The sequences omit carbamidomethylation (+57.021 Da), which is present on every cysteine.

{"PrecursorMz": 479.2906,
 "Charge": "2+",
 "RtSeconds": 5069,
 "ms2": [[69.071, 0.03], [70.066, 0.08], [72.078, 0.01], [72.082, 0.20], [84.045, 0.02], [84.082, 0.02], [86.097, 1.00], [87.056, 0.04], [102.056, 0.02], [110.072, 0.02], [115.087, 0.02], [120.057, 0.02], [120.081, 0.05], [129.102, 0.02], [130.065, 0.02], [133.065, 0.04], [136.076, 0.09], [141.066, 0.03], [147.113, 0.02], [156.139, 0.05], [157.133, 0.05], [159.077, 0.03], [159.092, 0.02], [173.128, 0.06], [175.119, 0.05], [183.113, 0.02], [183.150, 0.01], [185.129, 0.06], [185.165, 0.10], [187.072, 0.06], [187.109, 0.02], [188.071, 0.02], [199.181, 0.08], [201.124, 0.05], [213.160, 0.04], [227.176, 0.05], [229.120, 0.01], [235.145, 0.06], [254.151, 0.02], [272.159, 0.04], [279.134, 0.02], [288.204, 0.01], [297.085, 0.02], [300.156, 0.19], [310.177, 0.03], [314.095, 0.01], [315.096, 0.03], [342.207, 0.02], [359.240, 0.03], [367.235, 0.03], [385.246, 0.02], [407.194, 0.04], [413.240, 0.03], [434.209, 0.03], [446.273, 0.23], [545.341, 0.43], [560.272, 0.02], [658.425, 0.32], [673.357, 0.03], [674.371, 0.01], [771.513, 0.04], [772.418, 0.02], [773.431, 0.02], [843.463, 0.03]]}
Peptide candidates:
1. ADILVSAIR - 0.99
Mods: none | Formula: C42H76N12O13 | Calculated mass: 956.5655 Da | Error: +1.2 ppm | Bonds covered: 7 of 8 | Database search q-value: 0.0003 | Taxon: Saccharomyces cerevisiae | Neutral mass: 956.567 Da
Fragment annotation:
72.082	immonium V
86.097	immonium L/I
157.133	int(AI-CO)
159.077	a2
175.119	y1
185.129	int(AI)
185.165	int(LV-CO)
187.072	b2
187.109	int(VS)
199.181	int(IL-CO)
201.124	int(DI-CO)
213.160	int(LV)
227.176	int(IL)
229.120	int(DI)
272.159	a3
288.204	y2
300.156	b3
359.240	y3
385.246	a4
413.240	b4
446.273	y4
545.341	y5
658.425	y6
771.513	y7

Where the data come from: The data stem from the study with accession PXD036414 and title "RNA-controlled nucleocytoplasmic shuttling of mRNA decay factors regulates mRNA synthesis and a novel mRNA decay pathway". Source species: Saccharomyces cerevisiae. The study asks how nucleocytoplasmic shuttling of the yeast mRNA decay factor Xrn1, imported by the karyopherin Kap120 through two nuclear localization sequences, controls mRNA synthesis and decay. Proteomics runs profile the interactome of FLAG-tagged Xrn1 purified from yeast. FLAG-tagged Xrn1 interactome affinity purified from yeast, separated by SDS-PAGE, in-gel trypsin digestion, LC-MS/MS on Q Exactive. Recorded for this sample: treatment: anti-FLAG pull-down (bait Xrn1-FLAG); extract: SDS-PAGE in-gel tryptic digest. Enzymatic digestion was performed using trypsin. Acquired on Q Exactive with HCD.